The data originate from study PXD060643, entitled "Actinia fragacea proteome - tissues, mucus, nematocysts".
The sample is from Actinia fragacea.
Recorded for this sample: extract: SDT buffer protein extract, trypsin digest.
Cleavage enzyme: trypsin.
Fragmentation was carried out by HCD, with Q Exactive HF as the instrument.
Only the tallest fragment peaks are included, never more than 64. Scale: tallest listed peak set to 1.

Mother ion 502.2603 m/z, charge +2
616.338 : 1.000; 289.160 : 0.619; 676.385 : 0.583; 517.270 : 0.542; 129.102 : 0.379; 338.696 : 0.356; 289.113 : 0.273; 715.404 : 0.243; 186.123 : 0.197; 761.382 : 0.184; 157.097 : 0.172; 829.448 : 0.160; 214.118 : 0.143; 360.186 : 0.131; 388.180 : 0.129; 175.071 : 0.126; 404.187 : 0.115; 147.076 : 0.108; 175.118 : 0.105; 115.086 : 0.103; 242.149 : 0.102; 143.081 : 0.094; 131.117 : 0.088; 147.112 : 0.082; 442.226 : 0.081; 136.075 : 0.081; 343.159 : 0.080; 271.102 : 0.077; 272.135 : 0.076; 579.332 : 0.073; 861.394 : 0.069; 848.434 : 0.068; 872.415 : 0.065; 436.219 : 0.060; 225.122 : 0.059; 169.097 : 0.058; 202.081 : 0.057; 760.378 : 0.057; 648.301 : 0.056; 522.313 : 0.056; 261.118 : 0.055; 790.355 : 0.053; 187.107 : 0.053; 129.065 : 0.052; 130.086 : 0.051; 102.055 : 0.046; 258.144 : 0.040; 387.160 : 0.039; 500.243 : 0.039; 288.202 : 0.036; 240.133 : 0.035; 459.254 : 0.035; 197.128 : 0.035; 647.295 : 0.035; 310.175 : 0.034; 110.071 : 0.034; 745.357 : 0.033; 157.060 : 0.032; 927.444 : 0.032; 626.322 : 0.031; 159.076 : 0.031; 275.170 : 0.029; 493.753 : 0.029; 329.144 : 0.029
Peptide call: SSNVVIDNR 99%
Modifications: none
Precursor error: -3.4 ppm
Share of listed intensity explained: 55%
Source protein: Guanylate cyclase (LOC116296150, A0A6P8HXB2)
Position in protein: 652-660
Residues whose order the peaks leave open: none
Labelled peaks: 147.08 [a2] | 157.06 [b2-H2O] | 175.07 [b2] | 175.12 [y1] | 186.12 [internal NV-CO] | 202.08 [internal SN] | 214.12 [internal NV] | 261.12 [a3] | 271.10 [b3-H2O] | 272.14 [y2-NH3] | 289.11 [b3] | 289.16 [y2] | 343.16 [internal IDN] | 360.19 [a4] | 387.16 [y3-NH3] | 388.18 [b4] | 404.19 [y3] | 442.23 [internal VIDN] | 500.24 [y4-NH3] | 517.27 [y4] | 616.34 [y5] | 715.40 [y6] | 829.45 [y7]